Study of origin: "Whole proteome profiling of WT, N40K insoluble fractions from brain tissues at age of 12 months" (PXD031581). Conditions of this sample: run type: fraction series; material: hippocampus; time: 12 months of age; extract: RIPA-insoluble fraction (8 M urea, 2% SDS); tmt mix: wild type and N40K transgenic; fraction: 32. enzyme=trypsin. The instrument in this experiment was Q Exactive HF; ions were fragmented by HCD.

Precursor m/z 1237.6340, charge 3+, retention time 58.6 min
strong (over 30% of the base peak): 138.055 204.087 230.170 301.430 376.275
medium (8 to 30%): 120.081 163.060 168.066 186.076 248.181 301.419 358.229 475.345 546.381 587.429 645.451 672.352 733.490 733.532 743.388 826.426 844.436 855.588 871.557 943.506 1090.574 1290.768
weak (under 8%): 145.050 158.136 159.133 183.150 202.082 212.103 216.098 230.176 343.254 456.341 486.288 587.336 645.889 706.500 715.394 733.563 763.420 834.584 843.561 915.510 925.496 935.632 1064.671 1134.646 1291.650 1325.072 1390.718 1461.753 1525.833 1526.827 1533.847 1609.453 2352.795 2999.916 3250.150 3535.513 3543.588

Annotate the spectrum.
120.08 -> F immonium, 230.17 -> tag ion, 358.23 -> b1, 376.28 -> y1, 486.29 -> b2, 587.34 -> a3, 645.89 -> y7^2, 672.35 -> b4, 715.39 -> a5, 733.53 -> y2, 743.39 -> b5, 826.43 -> b6-H2O, 834.58 -> y3, 844.44 -> b6, 915.51 -> a7, 925.50 -> b7-H2O, 935.63 -> y4, 943.51 -> b7, 1064.67 -> y5, 1090.57 -> b8, 1290.77 -> y7, 1291.65 -> b10, 1390.72 -> b11, 1461.75 -> b12, 1533.85 -> y9

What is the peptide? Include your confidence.
(tmt)-QQEGATVFSNVAGDSLNTENEPEETTK(tmt)K(tmt)
Estimated probability: 0.99

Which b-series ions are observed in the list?
b1, b2, b4, b5, b6, b7, b8, b10, b11 and b12.

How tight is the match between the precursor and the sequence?
Theory gives m/z 1237.6370; the error is then -2.4 ppm.